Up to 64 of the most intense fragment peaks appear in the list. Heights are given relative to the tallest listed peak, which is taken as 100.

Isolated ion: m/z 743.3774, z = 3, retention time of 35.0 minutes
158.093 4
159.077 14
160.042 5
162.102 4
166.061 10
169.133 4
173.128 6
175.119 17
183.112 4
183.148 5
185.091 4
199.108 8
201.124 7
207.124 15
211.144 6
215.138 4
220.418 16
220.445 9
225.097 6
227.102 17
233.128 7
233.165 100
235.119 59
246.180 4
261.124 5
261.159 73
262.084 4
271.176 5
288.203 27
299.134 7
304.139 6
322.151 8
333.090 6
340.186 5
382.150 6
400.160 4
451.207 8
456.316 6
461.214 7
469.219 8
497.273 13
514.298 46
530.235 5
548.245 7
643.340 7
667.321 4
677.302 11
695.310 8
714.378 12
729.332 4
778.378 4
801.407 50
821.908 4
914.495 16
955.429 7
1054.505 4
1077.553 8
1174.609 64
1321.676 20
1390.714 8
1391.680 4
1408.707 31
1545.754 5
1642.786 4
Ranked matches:
1. LFVPEPHSFPYISAEPELR (prob. 0.90)
Formula: C106H154N24O29
Backbone bonds with an ion: 14 of 18
Observed mass: 2227.110 Da
Order taken from the database: L1-F2, V3-E5, P16-E17
Ion assignments: 158.09: y(1)-17, 159.08: internal SA, 173.13: internal IS-28, 175.12: y(1), 183.11: internal IS-18, 199.11: internal PE-28, 201.12: internal IS, 207.12: internal PH-28, 225.10: internal HS, 227.10: internal PE, 233.13: internal PY-28, 233.17: a(2), 235.12: internal PH, 261.12: internal PY, 261.16: b(2), 271.18: y(2)-17, 288.20: y(2), 304.14: internal PHS-18, 322.15: internal PHS, 340.19: internal PEL, 461.21: internal PEPH, 469.22: internal PHSF, 497.27: y(4)-17, 514.30: y(4), 548.25: internal PEPHS, 643.34: y(5), 695.31: internal PEPHSF, 714.38: y(6), 729.33: internal PHSFPY, 801.41: y(7), 821.91: y(14)^2+, 914.50: y(8), 1077.55: y(9), 1174.61: y(10), 1321.68: y(11), 1391.68: y(12)-17, 1408.71: y(12), 1545.75: y(13)

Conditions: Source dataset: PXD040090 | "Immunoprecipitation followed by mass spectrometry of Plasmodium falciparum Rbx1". The sample material stems from Plasmodium falciparum 3D7. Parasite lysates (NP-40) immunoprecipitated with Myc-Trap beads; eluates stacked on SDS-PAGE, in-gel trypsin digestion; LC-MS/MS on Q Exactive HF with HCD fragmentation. Sample details: genotype: episomal PfRbx1-myc expression; treatment: Myc-Trap immunoprecipitation; extract: anti-Myc immunoprecipitate eluate. Digestion was done with trypsin. Spectra were recorded on Q Exactive HF using HCD fragmentation.